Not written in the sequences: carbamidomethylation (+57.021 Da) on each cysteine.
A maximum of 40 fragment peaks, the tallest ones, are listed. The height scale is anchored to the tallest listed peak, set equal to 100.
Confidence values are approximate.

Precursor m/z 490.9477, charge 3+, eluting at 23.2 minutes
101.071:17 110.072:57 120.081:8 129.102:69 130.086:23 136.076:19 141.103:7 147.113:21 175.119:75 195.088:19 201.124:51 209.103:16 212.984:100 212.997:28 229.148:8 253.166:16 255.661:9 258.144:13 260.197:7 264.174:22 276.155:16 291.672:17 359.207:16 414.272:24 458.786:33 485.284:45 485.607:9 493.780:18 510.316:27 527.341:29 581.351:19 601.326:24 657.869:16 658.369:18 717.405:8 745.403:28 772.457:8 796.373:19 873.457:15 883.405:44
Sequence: LRNTPYQAPVRR
Conf.: 0.99
Modified residues: none; Chemical formula: C64H107N23O17; Error: -0.2 ppm; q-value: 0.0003; Protein match: Nuclear pore complex protein Nup153 (NUP153, P49790); Protein positions: 278-289; Taxon: Homo sapiens
Peak identities: {"immonium Q": 101.071, "immonium Y": 136.076, "y1": 175.119, "b2-NH3": 253.166, "y4-NH3²⁺": 255.661, "y4²⁺": 264.174, "b5²⁺": 291.672, "b4": 485.284, "y8²⁺": 493.780, "y4-NH3": 510.316, "y4": 527.341, "y5-NH3": 581.351, "y10²⁺": 601.326, "a6": 717.405, "b6": 745.403, "b7": 873.457}

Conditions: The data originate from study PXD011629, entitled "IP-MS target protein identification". Experimental condition: material: SDS-PAGE gel band of immunoprecipitate; treatment: immunoprecipitation with monoclonal antibody; extract: antibody pull-down, in-gel digest. The digestion used trypsin. Fragmentation by HCD.